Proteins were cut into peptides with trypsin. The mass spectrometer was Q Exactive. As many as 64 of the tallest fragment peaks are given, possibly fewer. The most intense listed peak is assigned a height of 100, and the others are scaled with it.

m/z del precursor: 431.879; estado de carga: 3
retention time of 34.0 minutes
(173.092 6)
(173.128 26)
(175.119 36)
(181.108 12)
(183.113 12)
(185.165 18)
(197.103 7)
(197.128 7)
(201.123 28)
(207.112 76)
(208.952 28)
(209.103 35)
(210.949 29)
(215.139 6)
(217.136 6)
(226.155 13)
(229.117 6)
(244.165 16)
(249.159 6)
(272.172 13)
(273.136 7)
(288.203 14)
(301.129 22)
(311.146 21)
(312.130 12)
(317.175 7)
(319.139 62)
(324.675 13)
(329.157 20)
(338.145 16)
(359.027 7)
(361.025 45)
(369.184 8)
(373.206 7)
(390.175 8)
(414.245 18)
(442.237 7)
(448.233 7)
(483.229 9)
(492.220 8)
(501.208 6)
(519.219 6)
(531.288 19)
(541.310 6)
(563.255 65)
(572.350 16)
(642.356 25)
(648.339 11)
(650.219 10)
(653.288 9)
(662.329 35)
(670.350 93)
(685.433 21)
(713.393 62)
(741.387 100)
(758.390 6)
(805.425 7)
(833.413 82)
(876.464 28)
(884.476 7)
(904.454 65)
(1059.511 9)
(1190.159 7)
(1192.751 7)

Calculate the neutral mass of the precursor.
1292.615 Da; that is (m/z − 1.00728) times 3.

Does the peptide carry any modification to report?
No, none to report.

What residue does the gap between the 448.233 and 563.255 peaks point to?
The spacing comes out at 115.022. That corresponds to aspartate (D), residue mass 115.027.

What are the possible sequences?
* AYGRDIVEAHY, 98%

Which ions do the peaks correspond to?
207.112 is a(2); 301.129 is y(2)-18; 319.139 is y(2); 329.157 is GRD internal; 338.145 is EAH internal; 390.175 is y(3); 442.237 is GRDI internal; 448.233 is b(4); 492.220 is YGRD internal; 501.208 is y(4)-18; 519.219 is y(4); 563.255 is b(5); 758.390 is b(7)-17; 904.454 is b(8); 1059.511 is y(9)

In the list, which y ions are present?
y2, y3, y4 and y9.

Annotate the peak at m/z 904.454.
The identity of the m/z 904.454 peak is b(8): the first 8 residues (AYGRDIVE), charge 1+.

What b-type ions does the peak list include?
b4, b5 and b8.

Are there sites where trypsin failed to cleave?
1, C-terminal to R4.